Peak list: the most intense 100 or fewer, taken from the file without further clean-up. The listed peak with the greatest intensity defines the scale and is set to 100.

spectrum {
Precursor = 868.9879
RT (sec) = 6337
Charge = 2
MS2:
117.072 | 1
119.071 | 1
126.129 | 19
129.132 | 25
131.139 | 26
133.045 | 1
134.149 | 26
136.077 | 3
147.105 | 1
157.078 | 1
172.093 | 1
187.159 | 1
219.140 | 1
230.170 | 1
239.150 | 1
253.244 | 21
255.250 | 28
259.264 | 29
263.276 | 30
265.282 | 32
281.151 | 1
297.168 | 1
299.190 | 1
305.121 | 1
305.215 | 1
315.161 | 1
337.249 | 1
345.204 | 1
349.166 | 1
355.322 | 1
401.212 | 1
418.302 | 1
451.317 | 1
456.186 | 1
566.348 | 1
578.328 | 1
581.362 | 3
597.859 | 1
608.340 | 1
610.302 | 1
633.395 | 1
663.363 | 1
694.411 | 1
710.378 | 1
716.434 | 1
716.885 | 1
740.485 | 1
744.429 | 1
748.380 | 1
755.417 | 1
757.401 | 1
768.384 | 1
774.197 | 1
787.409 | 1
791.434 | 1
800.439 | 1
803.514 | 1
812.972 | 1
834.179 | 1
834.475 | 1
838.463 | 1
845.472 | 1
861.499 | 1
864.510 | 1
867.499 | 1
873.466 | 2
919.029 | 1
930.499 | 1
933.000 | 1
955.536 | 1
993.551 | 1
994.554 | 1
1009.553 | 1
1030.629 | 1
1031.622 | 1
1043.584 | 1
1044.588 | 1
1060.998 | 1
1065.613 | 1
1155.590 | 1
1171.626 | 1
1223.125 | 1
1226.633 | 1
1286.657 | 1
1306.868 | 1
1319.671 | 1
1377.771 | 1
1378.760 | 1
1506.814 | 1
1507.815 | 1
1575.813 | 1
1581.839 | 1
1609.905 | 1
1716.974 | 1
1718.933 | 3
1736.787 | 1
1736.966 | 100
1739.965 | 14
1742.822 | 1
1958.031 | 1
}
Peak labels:
m/z 1736.966: precursor
m/z 131.139: reporter ion
m/z 134.149: reporter ion
m/z 129.132: reporter ion
m/z 126.129: reporter ion
m/z 136.077: Imm-Y
m/z 581.362: b2
m/z 873.466: b4
m/z 694.411: y3
m/z 418.302: b1
m/z 744.429: b3
m/z 864.510: y5
m/z 566.348: y2
m/z 451.317: y1
m/z 993.551: y6
m/z 716.434: a3
m/z 845.472: a4
m/z 1043.584: b6
m/z 305.215: whole tag
m/z 1171.626: b7
m/z 994.554: y6 M+1
m/z 1286.657: b8
m/z 930.499: b5
m/z 1319.671: y8
Assignment: (tmtpro)-LYYEGLQDK(tmtpro)
Conf.: 90%
Mods: a TMTpro tag on the N-terminus and a TMTpro tag on K9; Chemical formula: C68[13C]14H127N13[15N]4O23; Theoretical neutral mass: 1735.9642 Da; Backbone bonds with an ion: 8 of 8; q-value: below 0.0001; Precursor neutral mass: 1735.961 Da

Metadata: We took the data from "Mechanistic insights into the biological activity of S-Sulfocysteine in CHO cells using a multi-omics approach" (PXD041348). The sample derives from Cricetulus griseus. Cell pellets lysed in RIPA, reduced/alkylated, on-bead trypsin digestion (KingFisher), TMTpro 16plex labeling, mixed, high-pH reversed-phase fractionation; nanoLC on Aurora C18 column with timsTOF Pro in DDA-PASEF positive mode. Sample details: run type: fraction series; strain: CHO-K1 GS; material: cells; extract: tryptic peptides, high pH reversed-phase fraction; fraction: fraction 3. Enzymatic digestion was performed using trypsin. The instrument used was timsTOF Pro.